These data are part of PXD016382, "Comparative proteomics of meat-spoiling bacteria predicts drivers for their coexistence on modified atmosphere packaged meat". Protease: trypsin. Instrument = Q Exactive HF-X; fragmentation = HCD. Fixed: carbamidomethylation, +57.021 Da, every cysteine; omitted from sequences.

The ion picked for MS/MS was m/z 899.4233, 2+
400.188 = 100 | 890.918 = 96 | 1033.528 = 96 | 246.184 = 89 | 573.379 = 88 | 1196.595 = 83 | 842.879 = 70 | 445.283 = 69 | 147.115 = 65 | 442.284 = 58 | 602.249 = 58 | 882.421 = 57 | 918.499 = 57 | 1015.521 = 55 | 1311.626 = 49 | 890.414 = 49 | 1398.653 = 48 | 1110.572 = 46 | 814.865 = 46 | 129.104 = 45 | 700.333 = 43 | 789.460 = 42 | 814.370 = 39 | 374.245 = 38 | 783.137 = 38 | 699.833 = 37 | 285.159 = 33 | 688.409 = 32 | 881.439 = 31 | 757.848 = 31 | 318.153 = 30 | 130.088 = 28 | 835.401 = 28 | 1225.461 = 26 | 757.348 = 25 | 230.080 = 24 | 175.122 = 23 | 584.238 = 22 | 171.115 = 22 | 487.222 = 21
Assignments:
129.104: y1-H2O
130.088: y1-NH3
147.115: y1
171.115: b2
230.080: internal-ND
246.184: y2
285.159: b3
374.245: y3
400.188: b4
445.283: y4
487.222: b5
573.379: y5
584.238: b6-H2O
602.249: b6
688.409: y6
699.833: y12²⁺
700.333: y12²⁺ M+1
757.348: y13²⁺
757.848: y13²⁺ M+1
789.460: y7
814.370: y14²⁺
814.865: y14²⁺ M+1
842.879: y15²⁺
890.414: prec-H2O²⁺
890.918: prec-NH3²⁺
918.499: y8
1015.521: y9-H2O
1033.528: y9
1196.595: y10
1225.461: b11
1311.626: y11
1398.653: y12
Top candidate: LGNDSDYDETDKAQVK
Estimated confidence: very high
PTMs: none
Chemical formula: C74H116N20O32
Monoisotopic mass: 1796.8065 Da
Explained intensity: 84%
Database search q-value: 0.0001
Residues the ladder does not order: none